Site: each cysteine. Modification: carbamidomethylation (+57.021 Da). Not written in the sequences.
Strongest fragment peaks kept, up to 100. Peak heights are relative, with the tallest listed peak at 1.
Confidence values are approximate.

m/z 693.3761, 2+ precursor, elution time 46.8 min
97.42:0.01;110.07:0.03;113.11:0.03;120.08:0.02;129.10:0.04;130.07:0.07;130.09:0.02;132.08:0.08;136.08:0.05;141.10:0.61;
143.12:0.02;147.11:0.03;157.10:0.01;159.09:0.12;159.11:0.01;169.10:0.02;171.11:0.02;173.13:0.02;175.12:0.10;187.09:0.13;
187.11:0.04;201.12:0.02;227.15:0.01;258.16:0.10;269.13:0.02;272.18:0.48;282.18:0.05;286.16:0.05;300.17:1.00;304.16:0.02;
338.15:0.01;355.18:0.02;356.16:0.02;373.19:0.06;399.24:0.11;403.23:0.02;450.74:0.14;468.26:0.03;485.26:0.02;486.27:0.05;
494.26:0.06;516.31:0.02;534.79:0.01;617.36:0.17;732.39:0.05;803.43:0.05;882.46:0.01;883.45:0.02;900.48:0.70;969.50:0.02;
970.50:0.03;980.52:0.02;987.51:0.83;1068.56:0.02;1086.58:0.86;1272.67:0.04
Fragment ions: {"175.12": "y1 +R", "304.16": "y2 +E", "403.23": "y3 +V", "516.31": "y4 +I", "617.36": "y5 +T", "732.39": "y6 +D", "803.43": "y7 +A", "900.48": "y8 +P", "450.74": "y8 2+", "987.51": "y9 +S", "494.26": "y9 2+", "1086.58": "y10 +V", "1272.67": "y11 +W", "300.17": "b2 +IW", "399.24": "b3 +V", "486.27": "b4 +S", "286.16": "y2-H2O", "883.45": "y8-NH3", "969.50": "y9-H2O", "485.26": "y9-H2O 2+", "1068.56": "y10-H2O", "534.79": "y10-H2O 2+", "468.26": "b4-H2O", "272.18": "a2", "141.10": "int PA-CO", "159.11": "int VS-CO", "169.10": "int PA", "187.11": "int VS", "355.18": "int WVS-H2O", "373.19": "int WVS", "159.09": "imm(W)", "970.50": "y9-H2O iso1"}
Proposed peptide: IWVSPADTIVER
Match confidence: 99%
Close rivals: none
PTMs: none; Molecular formula: C63H100N16O19; Intensity explained: 88%; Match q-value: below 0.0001; Protein match: Leucine--tRNA ligase (leuS, Q7N755); Location: 584-595; Protein's organism: Photorhabdus laumondii; Precursor neutral mass: 1384.738 Da; Order not fixed by the main ion series: none

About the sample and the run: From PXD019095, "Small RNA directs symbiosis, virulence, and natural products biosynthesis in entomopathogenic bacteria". The sample was taken from Photorhabdus laumondii. Protease used: trypsin. Source instrument: Q Exactive.